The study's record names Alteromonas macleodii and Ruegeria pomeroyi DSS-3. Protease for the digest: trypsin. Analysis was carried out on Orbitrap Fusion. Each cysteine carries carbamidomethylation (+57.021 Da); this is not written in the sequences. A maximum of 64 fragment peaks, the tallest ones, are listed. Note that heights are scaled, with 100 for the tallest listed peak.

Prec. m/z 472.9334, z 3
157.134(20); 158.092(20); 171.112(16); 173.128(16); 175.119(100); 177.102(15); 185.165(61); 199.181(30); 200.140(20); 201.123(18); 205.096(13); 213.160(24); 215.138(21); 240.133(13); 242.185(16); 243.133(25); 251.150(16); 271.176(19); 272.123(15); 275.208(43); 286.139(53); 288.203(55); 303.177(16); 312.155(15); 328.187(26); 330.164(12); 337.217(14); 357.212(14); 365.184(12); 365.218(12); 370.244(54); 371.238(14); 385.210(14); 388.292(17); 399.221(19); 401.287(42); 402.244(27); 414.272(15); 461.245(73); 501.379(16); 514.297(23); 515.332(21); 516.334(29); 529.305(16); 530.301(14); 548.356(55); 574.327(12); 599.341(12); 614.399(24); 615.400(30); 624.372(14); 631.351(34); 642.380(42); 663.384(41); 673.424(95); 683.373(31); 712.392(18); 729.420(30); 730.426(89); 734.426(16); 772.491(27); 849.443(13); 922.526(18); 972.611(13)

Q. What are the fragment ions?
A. 175.12: y1+ +R, 288.20: y2+ +L, 401.29: y3+ +L, 548.36: y4+ +F, 663.38: y5+ +D, 849.44: y7+ +DA, 370.24: b4+, 683.37: b7+ +PTD, 158.09: y1-NH3+, 271.18: y2-NH3+, 240.13: b3-NH3+

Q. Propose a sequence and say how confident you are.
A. KGALPTDADFLLR
Match confidence: 99%
Likely co-fragmented peptide: AKLESLVGDLIKK, charge 3, m/z 471.96; its peaks: 200.14: b2+, 275.21: y2+, 388.29: y3+, 501.38: y4+, 642.38: b6+, 673.42: y6+, 772.49: y7+, 972.61: y9+